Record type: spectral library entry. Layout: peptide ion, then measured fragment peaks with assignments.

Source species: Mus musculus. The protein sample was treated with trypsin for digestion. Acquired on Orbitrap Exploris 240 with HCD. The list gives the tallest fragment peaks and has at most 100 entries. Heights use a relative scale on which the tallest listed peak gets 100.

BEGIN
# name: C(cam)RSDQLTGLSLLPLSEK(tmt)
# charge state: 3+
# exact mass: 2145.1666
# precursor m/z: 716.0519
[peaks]
802.473 | 100 (y5)
592.341 | 60 (y3)
1100.496 | 37 (b10-H2O)
918.394 | 34 (b8)
376.270 | 28 (y1)
1203.594 | 28 (a11)
230.166 | 26 (whole tag)
705.422 | 24 (y4)
110.070 | 24
183.146 | 22 (internal LP-CO)
760.327 | 19 (b6)
1118.506 | 19 (b10)
1316.675 | 18 (a12)
647.246 | 18 (b5)
136.074 | 17
836.465 | 16
861.374 | 15 (b7)
519.190 | 15 (b4)
505.310 | 15 (y2)
1020.583 | 13
1231.588 | 12 (b11)
835.461 | 12
1273.687 | 10
401.741 | 10 (y5++)
119.992 | 9
1090.512 | 8 (a10)
949.546 | 8
450.696 | 8 (b8-H2O++)
240.130 | 8 (internal GLS-H2O)
211.141 | 8 (internal LP)
732.332 | 7 (a6)
431.191 | 7 (b7++)
915.556 | 7 (y6)
175.116 | 7
555.326 | 6
1276.695 | 6
1003.482 | 6 (a9)
1031.475 | 5 (b9)
1056.544 | 5
248.176 | 5
1019.581 | 5
341.176 | 5
784.462 | 5 (y5-H2O)
120.079 | 5
340.145 | 5
948.543 | 4
201.120 | 4 (internal LS)
1344.672 | 4 (b12)
550.751 | 4 (b10-H2O++)
541.748 | 4
183.110 | 4 (internal LS-H2O)
843.364 | 4 (b7-H2O)
890.398 | 4 (a8)
1272.696 | 3
121.988 | 3
801.471 | 3
173.126 | 3 (internal LS-CO)
258.141 | 3 (internal GLS)
1086.634 | 3
422.187 | 3 (b7-H2O++)
459.702 | 3 (b8++)
366.670 | 3
559.758 | 3 (b10++)
171.110 | 3 (internal GL)
900.381 | 3 (b8-H2O)
143.116 | 3 (internal GL-CO)
833.380 | 3 (a7)
380.668 | 3 (b6++)
436.698 | 3
298.172 | 3 (internal PLS)
173.090 | 3
504.210 | 2
557.341 | 2
787.300 | 2
211.104 | 2
817.348 | 2
428.185 | 2
393.181 | 2
1044.561 | 2
591.338 | 2
816.437 | 2
476.214 | 2
629.848 | 2
343.249 | 2
574.330 | 2 (y3-H2O)
706.883 | 2
345.192 | 2
239.110 | 2
422.680 | 2 (b7-NH3++)
875.469 | 2
300.108 | 2 (b2-NH3)
877.488 | 2
228.108 | 2
621.335 | 2
874.369 | 2
630.219 | 2 (b5-NH3)
1074.544 | 2
557.379 | 2
159.074 | 2 (internal TG)
802.421 | 2
END
Confidence: secure, 99%

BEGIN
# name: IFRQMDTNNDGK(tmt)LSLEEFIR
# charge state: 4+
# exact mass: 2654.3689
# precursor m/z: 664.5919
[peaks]
710.909 | 100 (y10++)
230.167 | 94 (whole tag)
791.373 | 83 (b6)
120.079 | 73 (immonium F)
693.343 | 72 (y5)
175.116 | 52 (y1)
893.458 | 52 (y7)
564.304 | 52 (y4)
806.427 | 50 (y6)
768.422 | 45 (y11++)
435.265 | 42 (y3)
678.291 | 41
233.161 | 37 (a2)
825.447 | 26 (y12++)
376.270 | 25
415.279 | 23 (internal GK(tmt))
1006.536 | 21 (y8)
648.356 | 20 (a5)
300.680 | 19
617.410 | 18
173.126 | 17 (internal LS-CO)
676.349 | 17 (b5)
1006.465 | 16 (b8)
531.226 | 16 (internal RQMD)
892.418 | 16 (b7)
417.255 | 16 (b3)
504.327 | 16
271.173 | 15 (y2-NH3)
808.375 | 14
874.404 | 13 (b7-H2O)
110.070 | 13
545.312 | 13 (b4)
719.391 | 12
682.399 | 12 (y9++)
287.146 | 12
259.088 | 11 (internal EE)
261.156 | 11 (b2)
675.334 | 11 (y5-H2O)
816.891 | 11 (b12-NH3++)
1263.692 | 11
201.120 | 10 (internal LS)
530.305 | 10 (internal DGK(tmt))
288.198 | 10 (y2)
644.346 | 9 (internal NDGK(tmt))
228.106 | 9
1262.691 | 9
243.130 | 9 (internal LE)
528.285 | 9 (b4-NH3)
811.406 | 9
1266.704 | 9
909.445 | 8
660.846 | 8
802.893 | 8
304.172 | 8 (internal FR)
615.393 | 8 (internal GK(tmt)LS)
248.177 | 8
313.239 | 8
528.364 | 8 (internal GK(tmt)L)
216.095 | 8 (internal TN)
741.360 | 8
761.327 | 8
157.106 | 8 (y1-H2O)
432.228 | 8 (internal FRQ)
882.458 | 8 (y13++)
597.384 | 8
158.090 | 8 (y1-NH3)
760.904 | 7
277.114 | 7 (internal EF)
619.329 | 7
514.199 | 7
330.266 | 7
396.190 | 7 (b6++)
759.919 | 7
115.085 | 7
893.378 | 7
1493.768 | 7
116.069 | 7
415.203 | 7
873.954 | 7 (y13-NH3++)
136.074 | 6
807.887 | 6
212.063 | 6
643.389 | 6 (internal DGK(tmt)L)
916.954 | 6 (b14-NH3++)
112.085 | 6 (immonium R-NH3)
716.471 | 6
843.079 | 6
783.895 | 6
418.237 | 6 (y3-NH3)
751.838 | 6
1292.547 | 5 (b11)
791.432 | 5
587.330 | 5
816.440 | 5 (y12-H2O++)
487.299 | 5
842.410 | 5
523.336 | 5
986.555 | 5
546.371 | 5
1492.756 | 5
END
Confidence: secure, 99%

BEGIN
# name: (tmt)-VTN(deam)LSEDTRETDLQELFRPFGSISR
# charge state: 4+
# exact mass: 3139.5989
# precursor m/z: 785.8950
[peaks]
718.030 | 100 (y18+++)
989.479 | 51 (b7)
763.396 | 43 (y7)
545.305 | 39 (b3)
775.414 | 30 (y13++)
796.373 | 24 (b12++)
866.092 | 23 (y22+++)
883.450 | 23 (y15++)
230.167 | 20 (whole tag)
590.326 | 20 (y10++)
981.468 | 17 (b15++)
228.100 | 16
175.116 | 15 (y1)
996.153 | 14
1049.539 | 14 (y9-NH3)
916.942 | 14 (b14++)
603.263 | 13
938.115 | 13 (y24+++)
376.270 | 13
995.152 | 12
112.085 | 10 (immonium R-NH3)
110.070 | 10
120.079 | 10 (immonium F)
329.233 | 10 (b1)
448.289 | 10
967.465 | 9
947.970 | 9 (y16++)
658.387 | 9 (b4)
1816.835 | 8
703.353 | 8
902.473 | 8 (y8-NH3)
745.415 | 8 (b5)
1032.811 | 8
301.239 | 8 (a1)
157.446 | 7
1790.001 | 7
993.670 | 7
111.080 | 7
3058.051 | 7
125.564 | 7
973.442 | 7
3131.611 | 7
815.552 | 7
756.382 | 7
517.239 | 7
1155.443 | 7
465.141 | 7
217.455 | 7
766.909 | 6 (y13-NH3++)
1422.706 | 6
543.348 | 6
END
Confidence: secure, 98%

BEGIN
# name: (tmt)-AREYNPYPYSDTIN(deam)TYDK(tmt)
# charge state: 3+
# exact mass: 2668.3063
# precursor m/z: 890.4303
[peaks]
480.752 | 100 (b6++)
548.285 | 89
755.400 | 75 (y4)
870.427 | 61 (y5)
376.270 | 57 (y1)
863.442 | 54 (b5)
432.227 | 45 (b5++)
1123.559 | 39 (b7)
1095.559 | 37 (a7)
230.166 | 37 (whole tag)
846.413 | 37 (b5-NH3)
562.282 | 31 (b7++)
654.356 | 30 (y3)
233.124 | 27 (internal PY-CO)
793.365 | 25 (b11++)
228.103 | 23
491.294 | 21 (y2)
136.074 | 19 (immonium Y)
418.230 | 15
463.175 | 15 (internal PYSD)
1002.088 | 12
1286.613 | 12 (y9)
1585.725 | 12 (b11)
610.808 | 12 (b8++)
466.755 | 12
261.120 | 11 (internal PY)
1575.859 | 11
749.405 | 11 (b4)
1084.554 | 11 (y7)
1106.532 | 11 (b7-NH3)
692.339 | 10 (b9++)
586.341 | 10 (b3)
293.674 | 10 (b3++)
340.184 | 10
678.337 | 10
1333.053 | 9
983.510 | 9 (y6)
1841.461 | 9
1546.723 | 9 (y11)
2428.262 | 9
357.293 | 9
279.678 | 9
546.212 | 9
486.885 | 8
825.887 | 8
491.728 | 8
158.852 | 8
449.966 | 8
112.160 | 8
274.283 | 8
118.539 | 7
END
Confidence: secure, 99%